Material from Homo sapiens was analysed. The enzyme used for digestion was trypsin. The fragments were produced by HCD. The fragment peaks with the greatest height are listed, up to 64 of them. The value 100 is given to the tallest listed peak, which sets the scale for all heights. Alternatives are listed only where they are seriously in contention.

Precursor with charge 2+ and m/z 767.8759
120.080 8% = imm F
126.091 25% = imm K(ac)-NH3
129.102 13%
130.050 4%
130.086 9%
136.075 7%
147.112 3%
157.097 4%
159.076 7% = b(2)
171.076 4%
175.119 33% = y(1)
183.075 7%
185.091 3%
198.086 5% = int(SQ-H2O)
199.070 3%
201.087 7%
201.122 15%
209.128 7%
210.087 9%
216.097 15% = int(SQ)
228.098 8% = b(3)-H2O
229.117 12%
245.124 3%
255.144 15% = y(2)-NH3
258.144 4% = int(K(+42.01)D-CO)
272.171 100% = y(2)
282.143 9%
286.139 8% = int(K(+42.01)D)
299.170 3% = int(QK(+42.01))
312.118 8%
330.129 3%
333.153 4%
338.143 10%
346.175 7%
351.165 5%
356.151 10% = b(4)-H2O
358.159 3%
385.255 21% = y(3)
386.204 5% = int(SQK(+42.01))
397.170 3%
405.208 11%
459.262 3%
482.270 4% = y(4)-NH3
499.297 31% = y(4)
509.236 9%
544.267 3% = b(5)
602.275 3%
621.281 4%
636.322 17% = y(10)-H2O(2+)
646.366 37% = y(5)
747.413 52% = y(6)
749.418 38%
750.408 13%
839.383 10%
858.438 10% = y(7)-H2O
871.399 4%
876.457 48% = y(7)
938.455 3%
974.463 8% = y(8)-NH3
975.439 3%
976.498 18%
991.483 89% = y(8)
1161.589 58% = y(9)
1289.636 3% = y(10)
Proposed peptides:
  GTSQK(+42.01)DETFNLPR (confidence 99%)
Calculated mass: 1533.7423 Da; Bond coverage: 11 of 12; Source protein: Guanylate-binding protein 1 (GBP1, P32455); Position in protein: 211-223; Observed mass: 1533.737 Da; Residues whose order the peaks leave open: G1-T2